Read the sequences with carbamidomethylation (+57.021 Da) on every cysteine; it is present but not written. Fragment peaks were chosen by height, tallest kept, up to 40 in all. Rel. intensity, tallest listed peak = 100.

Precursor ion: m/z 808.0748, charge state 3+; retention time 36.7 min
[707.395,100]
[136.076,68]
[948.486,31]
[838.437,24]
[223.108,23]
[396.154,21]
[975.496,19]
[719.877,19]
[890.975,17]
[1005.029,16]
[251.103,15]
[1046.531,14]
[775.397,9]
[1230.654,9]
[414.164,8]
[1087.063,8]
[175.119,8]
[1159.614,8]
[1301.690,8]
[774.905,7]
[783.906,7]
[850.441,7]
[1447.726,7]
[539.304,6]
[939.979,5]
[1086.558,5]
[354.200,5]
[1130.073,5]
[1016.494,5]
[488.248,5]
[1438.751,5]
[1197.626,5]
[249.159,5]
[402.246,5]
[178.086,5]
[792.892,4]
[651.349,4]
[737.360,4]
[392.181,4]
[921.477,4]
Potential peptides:
* YSYLDTLQHAALAHMPAHNIR - 99%
PTMs: none; Theoretical neutral mass: 2421.2012 Da; Error: +0.6 ppm; Matched intensity: 92%; Cleavages seen: 17 of 20; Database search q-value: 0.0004; Measured neutral mass: 2421.203 Da
Fragment annotation:
* 707.395 = y6
* 136.076 = imm. Y
* 948.486 = y17²⁺
* 838.437 = y7
* 223.108 = a2
* 396.154 = b3-H2O
* 975.496 = y8
* 719.877 = y13²⁺
* 890.975 = y16²⁺
* 1005.029 = y18²⁺
* 251.103 = b2
* 1046.531 = y9
* 775.397 = y14-NH3²⁺
* 1230.654 = y11
* 414.164 = b3
* 1087.063 = y19²⁺ iso1
* 175.119 = y1
* 1159.614 = y10
* 1301.690 = y12
* 783.906 = y14²⁺
* 1447.726 = b13
* 539.304 = y4
* 939.979 = y17-NH3²⁺
* 1086.558 = y19²⁺
* 354.200 = y6²⁺
* 1130.073 = y20²⁺
* 488.248 = y8²⁺
* 1438.751 = y13
* 402.246 = y3
* 792.892 = b14²⁺
* 651.349 = y12²⁺
* 392.181 = int YLD

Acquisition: Protease for the digest: trypsin. MS used: Orbitrap Fusion.